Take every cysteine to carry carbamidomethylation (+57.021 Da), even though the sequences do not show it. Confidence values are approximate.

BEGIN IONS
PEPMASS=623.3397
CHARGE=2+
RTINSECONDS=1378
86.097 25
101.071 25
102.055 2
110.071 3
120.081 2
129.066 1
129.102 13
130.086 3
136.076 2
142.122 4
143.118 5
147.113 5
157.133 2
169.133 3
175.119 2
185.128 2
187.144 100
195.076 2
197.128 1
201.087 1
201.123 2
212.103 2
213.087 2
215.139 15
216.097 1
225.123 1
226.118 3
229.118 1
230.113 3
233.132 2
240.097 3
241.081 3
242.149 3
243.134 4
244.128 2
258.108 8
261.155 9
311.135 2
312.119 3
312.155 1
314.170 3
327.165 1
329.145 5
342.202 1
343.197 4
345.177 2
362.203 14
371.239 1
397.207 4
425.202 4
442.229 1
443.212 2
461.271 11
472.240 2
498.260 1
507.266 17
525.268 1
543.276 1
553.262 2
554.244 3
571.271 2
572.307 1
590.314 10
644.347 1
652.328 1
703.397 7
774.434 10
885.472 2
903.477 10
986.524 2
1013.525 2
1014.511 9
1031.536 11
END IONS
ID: TIQEALEVTNK, secure
PTMs: none; Elemental formula: C53H92N14O20; Calculated mass: 1244.6612 Da; Error: +2.9 ppm; Matched intensity: 85%; Bond coverage: 9 of 10; Protein: Fe-S iron-sulfur cluster assembly protein, NifU family (nifU, C7GAZ6); Species: Roseburia intestinalis; Precursor neutral mass: 1244.665 Da; Stretches of unproven order: T1-I2
Labelled peaks: imm(L/I) 86.097; imm(Q) 101.071; imm(E) 102.055; y1-H2O 129.102; y1-NH3 130.086; y1 147.113; internal-AL-CO 157.133; internal-AL 185.128; a2 187.144; b2-H2O 197.128; internal-EA 201.087; internal-VT 201.123; b2 215.139; internal-TN 216.097; internal-LE-H2O 225.123; internal-EV 229.118; internal-QE-CO 230.113; internal-QE-H2O 240.097; internal-IQ 242.149; internal-LE 243.134; y2-NH3 244.128; internal-QE 258.108; y2 261.155; internal-QEA-H2O 311.135; internal-EAL 314.170; internal-QEA 329.145; internal-LEV 342.202; b3 343.197; y3-NH3 345.177; y3 362.203; internal-IQEA 442.229; internal-EALE 443.212; y4 461.271; b4 472.240; y9-H2O++ 507.266; b5-H2O 525.268; b5 543.276; y5-H2O 572.307; y5 590.314; y6 703.397; y7 774.434; y8-H2O 885.472; y8 903.477; y9-H2O 1013.525; y9-NH3 1014.511; y9 1031.536

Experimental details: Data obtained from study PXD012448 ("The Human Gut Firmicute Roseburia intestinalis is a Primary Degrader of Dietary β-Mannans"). Taxon: Roseburia intestinalis L1-82. Recorded for this sample: strain: L1-82; genome: PRJNA30005; medium: YCFA with 0.5% glucose; time: mid-exponential phase. Digestion enzyme: trypsin. Spectra from Q Exactive, fragmentation method HCD.